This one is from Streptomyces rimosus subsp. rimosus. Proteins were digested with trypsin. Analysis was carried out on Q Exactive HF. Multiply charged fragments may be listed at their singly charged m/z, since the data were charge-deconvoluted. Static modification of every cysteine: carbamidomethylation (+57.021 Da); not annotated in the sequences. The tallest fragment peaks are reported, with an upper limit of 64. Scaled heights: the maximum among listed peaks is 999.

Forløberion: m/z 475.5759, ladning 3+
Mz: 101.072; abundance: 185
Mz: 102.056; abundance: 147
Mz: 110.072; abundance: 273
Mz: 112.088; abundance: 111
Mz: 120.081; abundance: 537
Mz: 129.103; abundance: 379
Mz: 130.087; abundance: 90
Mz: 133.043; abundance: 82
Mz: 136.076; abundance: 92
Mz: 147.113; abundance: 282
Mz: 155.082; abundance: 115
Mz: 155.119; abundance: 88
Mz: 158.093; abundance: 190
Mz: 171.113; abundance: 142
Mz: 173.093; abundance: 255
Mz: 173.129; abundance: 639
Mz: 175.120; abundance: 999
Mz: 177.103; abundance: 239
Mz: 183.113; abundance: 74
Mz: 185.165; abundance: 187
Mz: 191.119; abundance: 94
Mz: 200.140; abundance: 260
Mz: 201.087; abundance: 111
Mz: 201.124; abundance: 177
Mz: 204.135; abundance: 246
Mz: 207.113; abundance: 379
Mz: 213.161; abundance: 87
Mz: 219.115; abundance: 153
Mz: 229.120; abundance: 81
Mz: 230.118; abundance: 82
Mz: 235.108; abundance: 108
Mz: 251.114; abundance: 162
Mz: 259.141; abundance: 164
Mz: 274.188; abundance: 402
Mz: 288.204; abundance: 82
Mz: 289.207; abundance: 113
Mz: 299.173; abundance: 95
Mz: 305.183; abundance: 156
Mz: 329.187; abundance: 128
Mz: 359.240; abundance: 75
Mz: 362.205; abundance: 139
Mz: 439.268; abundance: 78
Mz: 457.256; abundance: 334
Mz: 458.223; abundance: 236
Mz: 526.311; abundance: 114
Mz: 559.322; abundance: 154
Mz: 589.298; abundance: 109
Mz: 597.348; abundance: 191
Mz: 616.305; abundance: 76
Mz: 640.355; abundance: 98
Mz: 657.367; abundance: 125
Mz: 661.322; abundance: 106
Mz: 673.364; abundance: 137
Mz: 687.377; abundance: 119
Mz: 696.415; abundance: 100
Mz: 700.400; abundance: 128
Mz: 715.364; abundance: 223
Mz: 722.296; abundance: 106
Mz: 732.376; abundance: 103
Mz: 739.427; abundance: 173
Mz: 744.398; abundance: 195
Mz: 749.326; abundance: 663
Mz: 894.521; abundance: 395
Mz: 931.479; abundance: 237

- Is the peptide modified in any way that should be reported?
  No, there is none to report.

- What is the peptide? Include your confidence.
  AEQSDPTVAHLTR
Estimated confidence: 0.99

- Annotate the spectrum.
  101.072 immonium Q; 102.056 immonium E; 110.072 immonium H; 112.088 immonium R-NH3; 158.093 y1-NH3; 173.093 a2; 175.120 y1; 201.087 b2; 259.141 y2-NH3; 526.311 y4; 597.348 y5; 696.415 y6; 894.521 y8

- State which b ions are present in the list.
  b2.

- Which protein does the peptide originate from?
  type I site-specific deoxyribonuclease (SRIMR7_20905, A0ABY3Z3S4), residues 1122 to 1134.